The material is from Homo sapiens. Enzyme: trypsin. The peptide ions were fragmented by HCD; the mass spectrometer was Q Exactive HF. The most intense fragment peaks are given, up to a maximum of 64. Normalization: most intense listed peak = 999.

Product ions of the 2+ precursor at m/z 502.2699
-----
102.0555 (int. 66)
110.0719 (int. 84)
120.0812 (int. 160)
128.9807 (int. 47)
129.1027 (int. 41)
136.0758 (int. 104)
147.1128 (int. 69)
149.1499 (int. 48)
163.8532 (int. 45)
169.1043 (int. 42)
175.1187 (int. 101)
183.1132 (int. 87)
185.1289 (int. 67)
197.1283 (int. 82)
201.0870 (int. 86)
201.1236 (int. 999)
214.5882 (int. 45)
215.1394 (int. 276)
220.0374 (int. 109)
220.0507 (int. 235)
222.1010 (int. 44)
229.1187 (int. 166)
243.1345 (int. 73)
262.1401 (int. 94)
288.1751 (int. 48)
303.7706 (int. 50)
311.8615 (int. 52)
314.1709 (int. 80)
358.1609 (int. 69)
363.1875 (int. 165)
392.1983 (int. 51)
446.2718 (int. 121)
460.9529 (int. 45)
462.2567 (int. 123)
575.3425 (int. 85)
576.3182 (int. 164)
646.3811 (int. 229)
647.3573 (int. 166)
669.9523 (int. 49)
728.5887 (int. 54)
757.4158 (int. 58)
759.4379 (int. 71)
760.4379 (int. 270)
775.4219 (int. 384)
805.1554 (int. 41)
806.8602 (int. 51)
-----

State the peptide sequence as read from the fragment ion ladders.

Precursor neutral mass is 1002.525 Da (m/z 502.2699, charge state 2+).

y ladder, read from the C-terminal end, beginning with water plus a proton (19.018):
y1 147.1128: +128.0950 = K
y2 262.1401: +115.0273 = D
y3 363.1875: +101.0474 = T
y4 462.2567: +99.0692 = V
y5 575.3425: +113.0858 = L/I
y6 646.3811: +71.0386 = A
y7 775.4219: +129.0408 = E
From the final y ion to the whole peptide (MH+): 228.11 = perhaps D + L/I, or E + V, or M + P (order unknown)

b fragments, read from the N-terminus, starting with one proton (1.007):
b2 229.1187: +228.1114 = perhaps D + L/I, or E + V, or M + P (order unknown)
b3 358.1609: +129.0422 = E

The steps fix [gap 228.1114]EALVTDK, where a mass stands for residues that they leave open. Mass does not tell L from I, so L stands for either.

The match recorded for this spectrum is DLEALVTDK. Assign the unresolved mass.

- DL: calculated 228.111, observed 228.1114
Peptide mass: 1002.523 Da (calculated).

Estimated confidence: 99%
Assignments: 102.0555 [immonium E], 129.1027 [y_1-H2O], 147.1128 [y_1], 185.1289 [internal AL], 201.0870 [internal EA], 201.1236 [a_2], 215.1394 [internal LE-CO], 229.1187 [b_2], 243.1345 [internal LE], 262.1401 [y_2], 288.1751 [y_5(2+)], 314.1709 [internal LEA], 358.1609 [b_3], 363.1875 [y_3], 462.2567 [y_4], 575.3425 [y_5], 646.3811 [y_6], 757.4158 [y_7-H2O], 775.4219 [y_7]